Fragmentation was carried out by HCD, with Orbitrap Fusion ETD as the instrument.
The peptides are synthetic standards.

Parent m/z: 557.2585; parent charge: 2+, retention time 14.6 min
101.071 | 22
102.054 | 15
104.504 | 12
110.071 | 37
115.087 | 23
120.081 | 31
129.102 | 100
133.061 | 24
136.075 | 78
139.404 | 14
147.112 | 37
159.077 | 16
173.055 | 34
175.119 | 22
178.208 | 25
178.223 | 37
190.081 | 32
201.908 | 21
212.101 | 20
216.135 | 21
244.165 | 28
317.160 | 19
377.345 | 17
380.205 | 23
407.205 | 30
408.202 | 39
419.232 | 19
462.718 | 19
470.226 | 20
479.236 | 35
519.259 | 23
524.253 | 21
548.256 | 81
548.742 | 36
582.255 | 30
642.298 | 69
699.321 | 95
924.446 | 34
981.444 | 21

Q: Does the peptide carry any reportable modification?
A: No.

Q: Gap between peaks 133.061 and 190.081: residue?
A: Subtraction gives 57.020, which matches the residue mass of glycine (G) (57.021).

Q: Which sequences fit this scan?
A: GGGHVAYGPQGN (near certain, 99%)

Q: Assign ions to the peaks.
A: 101.071 immonium Q | 110.071 immonium H | 133.061 y1 | 136.075 immonium Y | 173.055 y2-NH3 | 190.081 y2 | 380.205 a5 | 408.202 b5 | 462.718 b10++ | 479.236 b6 | 548.256 parent-H2O++ | 548.742 parent-NH3++ | 642.298 b7 | 699.321 b8 | 924.446 b10 | 981.444 b11

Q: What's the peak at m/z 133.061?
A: m/z 133.061 is labelled y1, which refers to the last residue (N), charge 1+.

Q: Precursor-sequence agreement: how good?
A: +2.3 ppm, based on a calculated m/z of 557.2572.

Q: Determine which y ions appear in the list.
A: y1 and y2.

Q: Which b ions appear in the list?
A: b5, b6, b7, b8, b10 and b11.